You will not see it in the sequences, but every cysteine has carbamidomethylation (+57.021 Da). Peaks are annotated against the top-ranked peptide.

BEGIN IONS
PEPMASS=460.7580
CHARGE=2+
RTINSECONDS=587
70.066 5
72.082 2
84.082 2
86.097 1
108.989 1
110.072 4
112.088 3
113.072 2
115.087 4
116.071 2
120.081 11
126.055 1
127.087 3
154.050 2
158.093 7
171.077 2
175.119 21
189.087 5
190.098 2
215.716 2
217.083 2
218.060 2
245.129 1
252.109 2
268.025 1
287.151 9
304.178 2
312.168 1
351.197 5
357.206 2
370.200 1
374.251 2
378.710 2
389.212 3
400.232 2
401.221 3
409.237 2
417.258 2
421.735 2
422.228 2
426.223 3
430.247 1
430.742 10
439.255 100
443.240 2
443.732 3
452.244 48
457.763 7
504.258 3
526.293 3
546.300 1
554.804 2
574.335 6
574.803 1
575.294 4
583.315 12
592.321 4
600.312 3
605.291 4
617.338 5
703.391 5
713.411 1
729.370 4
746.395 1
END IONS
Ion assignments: 175.119 is y1, 417.258 is y3, 546.300 is y4, 617.338 is y5, 304.178 is b2, 504.258 is b4, 575.294 is b5, 746.395 is b6, 158.093 is y1-NH3, 400.232 is y3-NH3, 600.312 is y5-NH3, 378.710 is y6-NH3^2+, 287.151 is b2-NH3, 357.206 is b3-H2O, 729.370 is b6-NH3, 452.244 is parent-NH3^2+, 112.088 is imm R-NH3, 120.081 is imm F
Best hit: FRAEAK[+43.0058]R
Confidence: 90%
Competing matches: n/a
Calculated monoisotopic mass: 919.4988 Da; Explained intensity: 36%; Protein's organism: Candidatus Nitrospira; Measured neutral mass: 919.501 Da

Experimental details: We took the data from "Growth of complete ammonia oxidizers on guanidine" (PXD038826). Sample species: Candidatus Nitrospira inopinata. Cells lysed in urea/thiourea, reduced with DTT, alkylated with iodoacetamide, trypsin digested, desalted on C18 ZipTips; nanoLC-MS on Q Exactive HF, Orbitrap MS 350-1550 m/z at 120,000 resolution. Protease for the digest: trypsin. These are HCD spectra acquired on Q Exactive HF.